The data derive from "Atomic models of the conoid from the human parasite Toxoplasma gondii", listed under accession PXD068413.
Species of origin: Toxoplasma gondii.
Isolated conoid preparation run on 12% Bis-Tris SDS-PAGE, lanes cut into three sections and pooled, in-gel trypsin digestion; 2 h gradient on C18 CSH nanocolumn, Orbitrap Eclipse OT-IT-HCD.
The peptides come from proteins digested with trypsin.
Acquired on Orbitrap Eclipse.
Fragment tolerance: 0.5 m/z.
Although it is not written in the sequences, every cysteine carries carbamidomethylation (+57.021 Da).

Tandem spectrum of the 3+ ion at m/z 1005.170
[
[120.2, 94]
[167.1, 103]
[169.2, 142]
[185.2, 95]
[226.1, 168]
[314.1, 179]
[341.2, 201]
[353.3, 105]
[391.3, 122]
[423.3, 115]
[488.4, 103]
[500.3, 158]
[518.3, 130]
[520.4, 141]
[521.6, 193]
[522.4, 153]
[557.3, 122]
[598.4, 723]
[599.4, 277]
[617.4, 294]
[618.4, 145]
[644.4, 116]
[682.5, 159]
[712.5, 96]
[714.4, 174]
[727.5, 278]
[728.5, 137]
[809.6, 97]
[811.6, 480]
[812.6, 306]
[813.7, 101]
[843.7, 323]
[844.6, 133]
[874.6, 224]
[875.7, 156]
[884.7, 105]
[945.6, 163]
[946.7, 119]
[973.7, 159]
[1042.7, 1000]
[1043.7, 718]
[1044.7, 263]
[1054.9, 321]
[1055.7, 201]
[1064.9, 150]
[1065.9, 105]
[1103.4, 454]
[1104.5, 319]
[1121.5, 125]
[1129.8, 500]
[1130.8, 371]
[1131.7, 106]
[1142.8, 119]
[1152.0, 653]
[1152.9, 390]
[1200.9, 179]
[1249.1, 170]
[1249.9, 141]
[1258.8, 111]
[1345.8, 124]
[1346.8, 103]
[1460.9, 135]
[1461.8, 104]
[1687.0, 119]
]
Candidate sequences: {"VSPSFPPPPPPVEPQDSESPAFEPAALAR": "99%"}
Chemical formula: C138H205N33O43; Share of listed intensity explained: 56%; Bonds covered: 14 of 28; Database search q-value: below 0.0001; Source protein: B-box zinc finger domain-containing protein (TGME49_299190, A0A125YX97); Order not shown by the fragments: V1-F5, P10-E13, P14-Q15, P24-R29
Ions assigned: 1042.7 [y10+]; 598.4 [y6+]; 1043.7 [y10+ M+1]; 1152.0 [y22++]; 1129.8 [y11+]; 1103.4 [y21++]; 1130.8 [y11+ M+1]; 843.7 [y16++]; 1054.9 [y20++]; 727.5 [y7+]; 599.4 [y6+ M+1]; 874.6 [y8+]; 945.6 [y9+]; 500.3 [b5-H2O+]; 875.7 [y8+ M+1]; 169.2 [b2-H2O+]; 728.5 [y7+ M+1]; 1460.9 [y14+]; 518.3 [b5+]; 1345.8 [y13+]; 1142.8 [y22-H2O++]; 946.7 [y9+ M+1]; 1258.8 [y12+]; 353.3 [b4-H2O+]; 1461.8 [y14+ M+1]; 1346.8 [y13+ M+1]; 809.6 [b8+]; 712.5 [b7+]; 120.2 [imm F]